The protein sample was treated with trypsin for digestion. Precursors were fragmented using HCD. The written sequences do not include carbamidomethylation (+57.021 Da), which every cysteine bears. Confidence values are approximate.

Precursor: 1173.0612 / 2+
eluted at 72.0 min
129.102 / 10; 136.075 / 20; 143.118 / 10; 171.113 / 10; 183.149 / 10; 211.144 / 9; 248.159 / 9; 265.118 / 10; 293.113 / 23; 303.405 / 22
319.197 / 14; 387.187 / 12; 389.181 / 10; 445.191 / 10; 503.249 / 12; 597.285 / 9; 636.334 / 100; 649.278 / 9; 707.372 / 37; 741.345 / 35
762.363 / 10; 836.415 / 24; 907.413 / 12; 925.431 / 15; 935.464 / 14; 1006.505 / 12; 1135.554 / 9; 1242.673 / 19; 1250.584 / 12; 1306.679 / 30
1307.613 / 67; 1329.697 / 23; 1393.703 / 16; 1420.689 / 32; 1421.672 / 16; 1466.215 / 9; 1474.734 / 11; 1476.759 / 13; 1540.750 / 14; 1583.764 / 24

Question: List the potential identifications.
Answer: GITDLDFYIGDEAVEAPGYATK
ID confidence: very strong

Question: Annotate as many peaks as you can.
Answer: y6+ = 636.334, y13+ = 1307.613, y7+ = 707.372, y14+ = 1420.689, y15+ = 1583.764, y8+ = 836.415, imm Y = 136.075, b8+ = 925.431, y3+ = 319.197, y12+ = 1250.584, b4+ = 387.187, y10+ = 1006.505, b8-H2O+ = 907.413, b2+ = 171.113, a2+ = 143.118, int TDLD = 445.191, b7+ = 762.363, y1-H2O+ = 129.102, int APGY = 389.181, y11+ = 1135.554, y2+ = 248.159, b6-H2O+ = 597.285

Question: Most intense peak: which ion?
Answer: m/z 636.334 is labelled y6+, which refers to the last 6 residues (PGYATK), charge 1+.